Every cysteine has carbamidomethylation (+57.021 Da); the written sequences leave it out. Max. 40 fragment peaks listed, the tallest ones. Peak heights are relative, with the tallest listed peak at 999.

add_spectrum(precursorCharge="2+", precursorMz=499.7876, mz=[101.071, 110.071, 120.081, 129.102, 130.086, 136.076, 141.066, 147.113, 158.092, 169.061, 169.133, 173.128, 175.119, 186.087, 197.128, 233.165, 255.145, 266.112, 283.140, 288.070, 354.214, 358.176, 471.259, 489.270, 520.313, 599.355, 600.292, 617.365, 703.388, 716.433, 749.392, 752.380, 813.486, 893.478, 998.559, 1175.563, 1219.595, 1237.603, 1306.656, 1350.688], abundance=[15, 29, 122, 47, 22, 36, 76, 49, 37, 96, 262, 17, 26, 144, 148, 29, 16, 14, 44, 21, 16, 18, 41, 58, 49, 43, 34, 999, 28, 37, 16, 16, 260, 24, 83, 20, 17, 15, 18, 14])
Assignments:
129.102  y1-H2O
130.086  y1-NH3
136.076  Imm-Y
147.113  y1
158.092  a2
169.061  b2-NH3
169.133  internal PV-CO
186.087  b2
197.128  internal PV
255.145  a3
266.112  b3-NH3
283.140  b3
358.176  internal PPY
471.259  internal PPYL
520.313  y4
617.365  y5
716.433  y6
813.486  y7
998.559  parent
Match: ANPVPPYLK
Probability correct: 99%
Runners-up: n/a
Modifications: none
Chemical formula: C48H75N11O12
Mass error: +1.0 ppm
Matched intensity: 79%
Neutral mass: 997.561 Da

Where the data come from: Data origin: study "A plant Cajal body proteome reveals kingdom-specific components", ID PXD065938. The sample was obtained from Nicotiana benthamiana. The sample: material: leaf nuclear fractions and isolated Cajal bodies; extract: fluorescence-activated sorted nuclei and particles, crosslink reversed; method: label-free, Orbitrap Exploris 480, top20 HCD; pooled peak list. Enzyme: trypsin. These are deconvoluted peaks, so an ion of higher charge, the precursor included, can appear at its 1+ m/z.